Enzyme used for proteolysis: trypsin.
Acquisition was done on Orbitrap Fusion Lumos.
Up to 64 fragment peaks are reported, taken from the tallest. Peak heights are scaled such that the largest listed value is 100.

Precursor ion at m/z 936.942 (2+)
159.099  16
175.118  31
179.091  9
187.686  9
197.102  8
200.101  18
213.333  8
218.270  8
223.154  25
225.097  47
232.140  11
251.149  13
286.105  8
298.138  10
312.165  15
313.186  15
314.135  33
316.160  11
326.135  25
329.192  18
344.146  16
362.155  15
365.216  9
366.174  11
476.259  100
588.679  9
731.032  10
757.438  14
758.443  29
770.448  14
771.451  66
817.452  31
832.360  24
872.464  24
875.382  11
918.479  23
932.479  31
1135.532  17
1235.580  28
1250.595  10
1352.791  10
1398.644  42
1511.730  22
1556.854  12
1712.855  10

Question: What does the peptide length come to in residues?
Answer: 16 residues long.

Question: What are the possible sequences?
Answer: HSHLYTSDDLIDFPGR, probability 99%

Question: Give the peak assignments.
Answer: 175.12 = y1 | 232.14 = y2 | 329.19 = y3 | 476.26 = y4 | 817.45 = y7 | 932.48 = y8 | 1235.58 = y11 | 1398.64 = y12 | 1511.73 = y13 | 225.10 = b2 | 362.16 = b3 | 312.17 = y3-NH3 | 344.15 = b3-H2O | 197.10 = a2 | 223.15 = internal-HL-CO | 251.15 = internal-HL

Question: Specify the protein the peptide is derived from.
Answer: Uncharacterized protein (Fjoh_4599, A5FB19), residues 307 to 322.